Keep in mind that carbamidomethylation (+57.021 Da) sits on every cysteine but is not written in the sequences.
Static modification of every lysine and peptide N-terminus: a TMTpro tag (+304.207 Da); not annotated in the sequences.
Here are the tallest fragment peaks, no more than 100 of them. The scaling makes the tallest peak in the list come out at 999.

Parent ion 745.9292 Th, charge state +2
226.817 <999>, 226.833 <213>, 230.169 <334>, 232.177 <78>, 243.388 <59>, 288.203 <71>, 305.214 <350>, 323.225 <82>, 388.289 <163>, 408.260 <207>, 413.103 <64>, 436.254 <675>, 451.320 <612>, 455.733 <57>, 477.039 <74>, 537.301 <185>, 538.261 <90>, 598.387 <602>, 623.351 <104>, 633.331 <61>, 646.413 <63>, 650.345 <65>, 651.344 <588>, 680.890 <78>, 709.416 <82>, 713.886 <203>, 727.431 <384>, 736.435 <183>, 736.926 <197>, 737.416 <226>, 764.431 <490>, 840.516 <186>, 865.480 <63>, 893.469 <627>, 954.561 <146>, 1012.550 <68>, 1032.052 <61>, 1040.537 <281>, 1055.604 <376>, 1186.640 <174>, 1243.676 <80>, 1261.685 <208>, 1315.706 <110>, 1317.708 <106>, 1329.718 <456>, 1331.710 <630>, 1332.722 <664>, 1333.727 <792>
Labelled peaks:
451.320,y1
598.387,y2
727.431,y3
840.516,y4
954.561,y5
1055.604,y6
436.254,b1
537.301,b2
651.344,b3
764.431,b4
893.469,b5
1040.537,b6
709.416,y3-H2O
633.331,b3-H2O
408.260,a1
623.351,a3
736.435,a4
865.480,a5
1012.550,a6
736.926,precursor-H2O²⁺
737.416,precursor-NH3²⁺
305.214,cleaved tag
Ranked matches: {"MTNLEFK": "almost certain"}
Modifications: only the fixed ones
Chemical formula: C55[13C]14H113N11[15N]4O18S
Bond coverage: 6 of 6
From protein: methylated-DNA--[protein]-cysteine S-methyltransferase (ogt, Q6MQS1)
Protein positions: 1-7

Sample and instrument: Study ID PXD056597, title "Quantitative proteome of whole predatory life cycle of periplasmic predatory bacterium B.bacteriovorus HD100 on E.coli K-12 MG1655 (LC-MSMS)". Taxon: Bdellovibrio bacteriovorus HD100. Cleaved with trypsin. Instrument of acquisition: Orbitrap Fusion Lumos.